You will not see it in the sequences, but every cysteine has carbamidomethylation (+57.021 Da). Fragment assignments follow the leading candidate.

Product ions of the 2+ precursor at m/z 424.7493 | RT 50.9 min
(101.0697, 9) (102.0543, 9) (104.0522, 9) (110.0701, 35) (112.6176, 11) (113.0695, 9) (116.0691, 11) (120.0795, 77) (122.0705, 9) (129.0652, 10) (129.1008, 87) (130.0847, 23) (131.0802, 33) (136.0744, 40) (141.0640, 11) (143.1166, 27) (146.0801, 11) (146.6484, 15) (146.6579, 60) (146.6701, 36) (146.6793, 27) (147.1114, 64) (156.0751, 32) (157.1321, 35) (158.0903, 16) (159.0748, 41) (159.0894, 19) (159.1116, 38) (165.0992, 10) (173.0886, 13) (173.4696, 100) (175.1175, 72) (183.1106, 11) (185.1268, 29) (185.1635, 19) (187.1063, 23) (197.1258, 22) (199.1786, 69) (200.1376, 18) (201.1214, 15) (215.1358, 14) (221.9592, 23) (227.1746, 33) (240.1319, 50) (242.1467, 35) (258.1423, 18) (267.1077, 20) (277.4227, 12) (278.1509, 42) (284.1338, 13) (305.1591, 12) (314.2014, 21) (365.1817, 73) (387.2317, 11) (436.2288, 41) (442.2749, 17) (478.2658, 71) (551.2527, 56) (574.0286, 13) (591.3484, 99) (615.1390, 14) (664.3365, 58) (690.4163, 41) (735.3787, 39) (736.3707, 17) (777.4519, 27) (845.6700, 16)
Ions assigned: y1 (147.1114); y2 (278.1509); y3 (365.1817); y4 (478.2658); y5 (591.3484); y6 (690.4163); y7 (777.4519); b2 (159.0748); b3 (258.1423); y1-H2O (129.1008); y1-NH3 (130.0847); b2-H2O (141.0640); b3-H2O (240.1319); a2 (131.0802); imm M (104.0522)
Suggested sequence: ASVLLSMK
Conf.: high, 99%
Molecular formula: C37H69N9O11S
Monoisotopic mass: 847.4837 Da
Error: +0.4 ppm
Share of listed intensity explained: 33%
Bonds covered: 7 of 7
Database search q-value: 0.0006
Precursor neutral mass: 847.484 Da
Order taken from the database: none

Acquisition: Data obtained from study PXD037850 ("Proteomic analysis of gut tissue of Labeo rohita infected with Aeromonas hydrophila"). Sample organism: Labeo rohita. Recorded for this sample: material: intestine tissue; treatment: vehicle (PBS injection); time: 48 hours post infection. Digest: trypsin. Acquisition: HCD on Orbitrap Fusion.